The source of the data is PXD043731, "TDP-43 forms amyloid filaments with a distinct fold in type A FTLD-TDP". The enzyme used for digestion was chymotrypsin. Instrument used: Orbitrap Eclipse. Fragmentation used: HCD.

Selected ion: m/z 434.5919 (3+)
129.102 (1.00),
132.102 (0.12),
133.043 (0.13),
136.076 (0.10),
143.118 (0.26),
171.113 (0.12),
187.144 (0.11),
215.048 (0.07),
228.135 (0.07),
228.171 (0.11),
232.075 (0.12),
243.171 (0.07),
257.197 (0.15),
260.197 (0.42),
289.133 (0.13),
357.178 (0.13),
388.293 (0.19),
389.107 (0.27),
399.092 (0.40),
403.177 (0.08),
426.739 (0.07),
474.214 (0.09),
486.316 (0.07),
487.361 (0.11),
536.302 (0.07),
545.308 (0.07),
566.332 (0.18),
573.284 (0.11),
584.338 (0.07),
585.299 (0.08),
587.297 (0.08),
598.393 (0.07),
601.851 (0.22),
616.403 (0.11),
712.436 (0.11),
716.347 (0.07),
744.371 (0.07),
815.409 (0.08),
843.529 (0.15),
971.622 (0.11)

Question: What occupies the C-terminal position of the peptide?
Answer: Residue: leucine or isoleucine (L/I).

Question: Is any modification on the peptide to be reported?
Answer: Yes, report carbamidomethylation on C3.

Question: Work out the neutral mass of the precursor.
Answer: 1300.754 Da, calculated as (m/z − 1.00728) × 3.

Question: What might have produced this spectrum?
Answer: VAC(cam)KNIEVKKL
Probability: 99%
Not ruled out: nothing close

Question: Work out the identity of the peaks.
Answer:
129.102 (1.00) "?",
132.102 (0.12) "y1",
133.043 (0.13) "Imm-C(cam)",
136.076 (0.10) "?",
143.118 (0.26) "a2",
171.113 (0.12) "b2",
187.144 (0.11) "?",
215.048 (0.07) "?",
228.135 (0.07) "?",
228.171 (0.11) "?",
232.075 (0.12) "?",
243.171 (0.07) "y2-NH3",
257.197 (0.15) "?",
260.197 (0.42) "y2",
289.133 (0.13) "?",
357.178 (0.13) "int NIE",
388.293 (0.19) "y3",
389.107 (0.27) "?",
399.092 (0.40) "?",
403.177 (0.08) "int C(cam)KN",
426.739 (0.07) "?",
474.214 (0.09) "int AC(cam)KN",
486.316 (0.07) "y8^2+",
487.361 (0.11) "y4",
536.302 (0.07) "?",
545.308 (0.07) "?",
566.332 (0.18) "y9^2+",
573.284 (0.11) "b5",
584.338 (0.07) "?",
585.299 (0.08) "?",
587.297 (0.08) "?",
598.393 (0.07) "y5-H2O",
601.851 (0.22) "y10^2+",
616.403 (0.11) "y5",
712.436 (0.11) "?",
716.347 (0.07) "?",
744.371 (0.07) "?",
815.409 (0.08) "b7",
843.529 (0.15) "y7",
971.622 (0.11) "y8"

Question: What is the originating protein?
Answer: AP-3 complex subunit beta-2 (AP3B2, Q13367), residues 82 to 92.

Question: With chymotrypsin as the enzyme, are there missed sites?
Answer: Zero.